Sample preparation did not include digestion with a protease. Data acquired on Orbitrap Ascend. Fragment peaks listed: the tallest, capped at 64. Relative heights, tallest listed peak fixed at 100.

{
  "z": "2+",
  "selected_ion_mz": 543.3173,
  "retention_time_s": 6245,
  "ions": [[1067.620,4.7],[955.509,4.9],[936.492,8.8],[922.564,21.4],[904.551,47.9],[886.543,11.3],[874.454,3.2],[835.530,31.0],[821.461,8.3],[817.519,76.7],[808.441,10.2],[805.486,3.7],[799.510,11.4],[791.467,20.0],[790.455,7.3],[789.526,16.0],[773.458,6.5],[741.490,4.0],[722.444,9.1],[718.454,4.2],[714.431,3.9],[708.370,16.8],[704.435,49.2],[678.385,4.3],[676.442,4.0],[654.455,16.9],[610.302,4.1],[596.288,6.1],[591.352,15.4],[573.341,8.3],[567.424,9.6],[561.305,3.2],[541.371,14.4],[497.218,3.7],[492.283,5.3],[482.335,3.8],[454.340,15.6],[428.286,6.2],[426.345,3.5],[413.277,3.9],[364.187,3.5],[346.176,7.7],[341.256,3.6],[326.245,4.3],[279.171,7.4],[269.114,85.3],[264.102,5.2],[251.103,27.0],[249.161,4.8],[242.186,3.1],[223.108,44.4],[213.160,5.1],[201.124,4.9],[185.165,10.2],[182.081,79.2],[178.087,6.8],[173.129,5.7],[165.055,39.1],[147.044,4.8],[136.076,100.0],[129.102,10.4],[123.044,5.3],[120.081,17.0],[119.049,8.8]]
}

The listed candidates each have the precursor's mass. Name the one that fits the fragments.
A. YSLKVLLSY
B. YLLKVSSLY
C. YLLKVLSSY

A fits best.

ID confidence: confident
Ion assignments:
* 182.081 = y1
* 269.114 = y2
* 722.444 = y6
* 835.530 = y7
* 922.564 = y8
* 251.103 = b2
* 364.187 = b3
* 492.283 = b4
* 591.352 = b5
* 704.435 = b6
* 817.519 = b7
* 904.551 = b8
* 346.176 = b3-H2O
* 573.341 = b5-H2O
* 799.510 = b7-H2O
* 886.543 = b8-H2O
* 223.108 = a2
* 676.442 = a6
* 789.526 = a7
* 173.129 = internal SL-CO
* 185.165 = internal VL-CO
* 201.124 = internal SL
* 213.160 = internal VL
* 242.186 = internal LK
* 326.245 = internal VLL
* 341.256 = internal LKV
* 413.277 = internal VLLS
* 428.286 = internal SLKV
* 454.340 = internal LKVL
* 136.076 = immonium Y